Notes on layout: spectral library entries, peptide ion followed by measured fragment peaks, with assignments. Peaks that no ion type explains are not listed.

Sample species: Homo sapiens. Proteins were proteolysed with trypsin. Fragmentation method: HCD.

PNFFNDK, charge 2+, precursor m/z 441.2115
mz[70.066]=100 "immonium P",
mz[84.082]=19 "immonium K-NH3",
mz[87.056]=4 "immonium N",
mz[88.040]=7 "immonium D",
mz[120.081]=21 "immonium F",
mz[129.103]=16 "y1-H2O",
mz[130.087]=9 "y1-NH3",
mz[147.113]=12 "y1",
mz[184.109]=4 "a2",
mz[212.104]=14 "b2",
mz[376.184]=7 "y3",
mz[523.253]=6 "y4",
mz[670.322]=5 "y5",
mz[784.364]=4 "y6"
Probability: 99%

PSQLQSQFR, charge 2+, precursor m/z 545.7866
mz[84.045]=26 "immonium Q-NH3",
mz[86.097]=100 "immonium L/I",
mz[101.072]=46 "immonium Q",
mz[112.087]=9 "immonium R-NH3",
mz[120.081]=24 "immonium F",
mz[157.098]=27 "a2",
mz[175.120]=32 "y1",
mz[185.093]=24 "b2",
mz[216.099]=16 "int. SQ",
mz[295.141]=26 "b3-H2O",
mz[313.152]=25 "b3",
mz[322.189]=7 "y2",
mz[444.741]=11 "y7-H2O^2+",
mz[537.280]=35 "y4",
mz[665.338]=39 "y5",
mz[778.424]=35 "y6",
mz[889.451]=7 "y7-NH3",
mz[906.481]=19 "y7",
mz[993.515]=33 "y8"
Probability: 99%